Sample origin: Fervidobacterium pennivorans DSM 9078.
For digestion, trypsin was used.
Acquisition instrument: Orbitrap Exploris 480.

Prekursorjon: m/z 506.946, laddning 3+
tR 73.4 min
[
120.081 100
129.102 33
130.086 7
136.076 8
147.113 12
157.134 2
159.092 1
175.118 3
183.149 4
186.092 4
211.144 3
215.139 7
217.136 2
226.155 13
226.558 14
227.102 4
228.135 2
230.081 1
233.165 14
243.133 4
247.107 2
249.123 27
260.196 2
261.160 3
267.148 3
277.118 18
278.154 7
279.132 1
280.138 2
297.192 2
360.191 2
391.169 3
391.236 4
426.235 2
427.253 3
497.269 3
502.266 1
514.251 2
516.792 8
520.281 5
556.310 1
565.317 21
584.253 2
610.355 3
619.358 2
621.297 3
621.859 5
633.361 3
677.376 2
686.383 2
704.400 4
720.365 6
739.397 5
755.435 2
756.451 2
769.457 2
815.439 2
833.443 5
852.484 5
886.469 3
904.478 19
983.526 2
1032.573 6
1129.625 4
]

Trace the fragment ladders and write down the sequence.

The precursor has m/z 506.946 and charge 3+, which gives a neutral mass of 1517.816 Da.

y series, C-terminal residue first, counted from water plus a proton (19.018):
y1 147.113: +128.095 = K
y2 278.154: +131.041 = M
y3 391.236: +113.082 = L/I
y4 520.281: +129.045 = E
y5 633.361: +113.080 = L/I
y6 704.400: +71.039 = A
y7 833.443: +129.043 = E
y8 904.478: +71.035 = A
y9 1032.573: +128.095 = K
y10 1129.625: +97.052 = P
Difference between MH+ and the last y ion: 389.20 = a gap that this step does not resolve

Starting from a proton (1.007), the b series reads from the N-terminus:
b2 277.118: +276.111 = a gap consistent with E + F
b 686.383: +409.265 = a gap that this step does not resolve
b 815.439: +129.056 = E
b 886.469: +71.030 = A

Joining the ladders at b 277.118 and y 1129.625: 113.09 = L/I

Sequence with mass gaps: [276.111 Da]LPKAEALELMK. L = Leu or Ile.

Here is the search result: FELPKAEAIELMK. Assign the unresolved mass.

- FE: calculated 276.111, observed 276.111
Whole peptide: calculated 1517.816 Da, measured 1517.816.

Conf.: 99%
Annotated peaks: imm(F) = 120.081, y_1-H2O = 129.102, a_2 = 249.123, y_10++ = 565.317, y_8 = 904.478, b_2 = 277.118, PK internal = 226.155, y_1 = 147.113, y_9++ = 516.792, EL-CO internal = 215.139, y_1-NH3 = 130.086, y_2 = 278.154, y_9 = 1032.573, y_11++ = 621.859, y_4 = 520.281, y_7 = 833.443, y_10 = 1129.625, y_6 = 704.400, LP-CO internal = 183.149, EL internal = 243.133, y_3 = 391.236, b_8 = 886.469, PKAEAI internal = 610.355, y_5 = 633.361, AIEL internal = 427.253, LP internal = 211.144, PKAEA internal = 497.269, y_12-H2O++ = 677.376, PKA internal = 297.192, b_6 = 686.383, b_7 = 815.439, PKAE internal = 426.235, y_10-H2O++ = 556.310, y_4-H2O = 502.266